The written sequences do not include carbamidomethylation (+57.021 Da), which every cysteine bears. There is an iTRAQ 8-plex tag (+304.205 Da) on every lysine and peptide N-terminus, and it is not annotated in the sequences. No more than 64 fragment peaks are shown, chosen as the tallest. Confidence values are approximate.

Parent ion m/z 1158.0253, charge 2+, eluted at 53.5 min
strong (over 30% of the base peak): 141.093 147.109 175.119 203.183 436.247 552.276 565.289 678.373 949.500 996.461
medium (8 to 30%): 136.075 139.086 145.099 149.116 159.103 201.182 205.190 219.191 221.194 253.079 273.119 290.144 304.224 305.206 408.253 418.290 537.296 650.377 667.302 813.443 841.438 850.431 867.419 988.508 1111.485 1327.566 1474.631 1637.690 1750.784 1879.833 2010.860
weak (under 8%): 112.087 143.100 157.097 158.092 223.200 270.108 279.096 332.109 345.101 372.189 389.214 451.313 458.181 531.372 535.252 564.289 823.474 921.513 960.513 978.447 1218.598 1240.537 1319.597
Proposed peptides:
* MELYFSEDESLDYVDR - high
PTMs: only the fixed ones | Theoretical neutral mass: 2314.0618 Da | Precursor mass error: -11.1 ppm | Matched intensity: 64% | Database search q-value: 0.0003 | Protein match: VCBS repeat-containing protein (C7M84_000902, A0A423TV81) | Position in protein: 1-16 | Organism: Penaeus vannamei | Neutral mass: 2314.036 Da | Stretches of unproven order: S10-L11
Explained peaks: 175.119 y1+ | 290.144 y2+ | 389.214 y3+ | 552.276 y4+ | 667.302 y5+ | 867.419 y7+ | 996.461 y8+ | 1111.485 y9+ | 1240.537 y10+ | 1327.566 y11+ | 1474.631 y12+ | 1637.690 y13+ | 1750.784 y14+ | 1879.833 y15+ | 436.247 b1+ | 565.289 b2+ | 678.373 b3+ | 841.438 b4+ | 988.508 b5+ | 1319.597 b8+ | 158.092 y1-NH3+ | 273.119 y2-NH3+ | 372.189 y3-NH3+ | 535.252 y4-NH3+ | 978.447 y8-H2O+ | 408.253 a1+ | 537.296 a2+ | 650.377 a3+ | 813.443 a4+ | 960.513 a5+ | 279.096 DY internal | 332.109 SED internal | 112.087 imm(R-NH3) | 136.075 imm(Y)

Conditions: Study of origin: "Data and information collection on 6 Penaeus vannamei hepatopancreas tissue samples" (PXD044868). The material is from Penaeus vannamei. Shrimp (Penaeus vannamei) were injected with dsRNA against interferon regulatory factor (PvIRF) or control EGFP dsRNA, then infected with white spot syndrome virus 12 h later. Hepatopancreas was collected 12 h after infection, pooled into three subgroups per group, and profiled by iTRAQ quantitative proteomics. The sample: material: hepatopancreas; treatment: white spot syndrome virus infection; time: 12 h post infection. Protein cleavage by trypsin. Data were collected on Q Exactive HF.